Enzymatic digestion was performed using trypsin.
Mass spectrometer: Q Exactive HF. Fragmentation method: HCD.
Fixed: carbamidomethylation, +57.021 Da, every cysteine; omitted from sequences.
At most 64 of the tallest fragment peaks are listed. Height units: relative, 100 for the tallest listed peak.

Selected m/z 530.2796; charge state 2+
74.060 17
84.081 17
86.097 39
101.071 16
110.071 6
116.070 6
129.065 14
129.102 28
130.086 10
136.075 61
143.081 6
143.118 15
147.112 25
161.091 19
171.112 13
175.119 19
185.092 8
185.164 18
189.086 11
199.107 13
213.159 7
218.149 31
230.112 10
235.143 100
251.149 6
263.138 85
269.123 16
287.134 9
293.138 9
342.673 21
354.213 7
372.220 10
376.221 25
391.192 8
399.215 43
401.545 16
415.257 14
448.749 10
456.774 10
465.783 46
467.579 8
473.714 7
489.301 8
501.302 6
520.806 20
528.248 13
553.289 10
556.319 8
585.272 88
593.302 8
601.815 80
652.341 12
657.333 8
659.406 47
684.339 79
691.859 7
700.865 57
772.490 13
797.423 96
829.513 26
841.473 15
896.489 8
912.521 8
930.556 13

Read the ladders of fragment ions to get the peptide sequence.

Precursor m/z = 530.2796, charge = 2+, neutral mass = 1058.545 Da.

y ions, from the C-terminus, starting at water plus a proton (19.018):
y1 175.119: +156.101 = R
y3 391.192: +216.073 = maybe D + T, or E + S; order not shown
y4 528.248: +137.056 = H
y5 585.272: +57.024 = G
y6 684.339: +99.067 = V
y7 797.423: +113.084 = L/I
y8 896.489: +99.066 = V
From the last y ion to the whole peptide (MH+): 163.06 = Y

From the N-terminus, the b series, with one proton (1.007) as its origin:
b2 263.138: +262.131 = maybe V + Y; order not shown
b3 376.221: +113.083 = L/I

Sequence with mass gaps: YVLVGH<gap 216.073>R. Each L may be isoleucine.

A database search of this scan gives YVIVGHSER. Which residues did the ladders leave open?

216.073 Da is SE, whose residues add up to 216.075.
Its calculated mass is 1058.551 Da, and the precursor gives 1058.545.

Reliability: 0.90
What each peak is: 86.097 -> imm L/I; 110.071 -> imm H; 136.075 -> imm Y; 175.119 -> y1; 185.164 -> int VI-CO; 213.159 -> int VI; 235.143 -> a2; 263.138 -> b2; 287.134 -> y2-NH3; 293.138 -> y5++; 342.673 -> y6++; 376.221 -> b3; 391.192 -> y3; 399.215 -> y7++; 448.749 -> y8++; 528.248 -> y4; 585.272 -> y5; 684.339 -> y6; 797.423 -> y7; 896.489 -> y8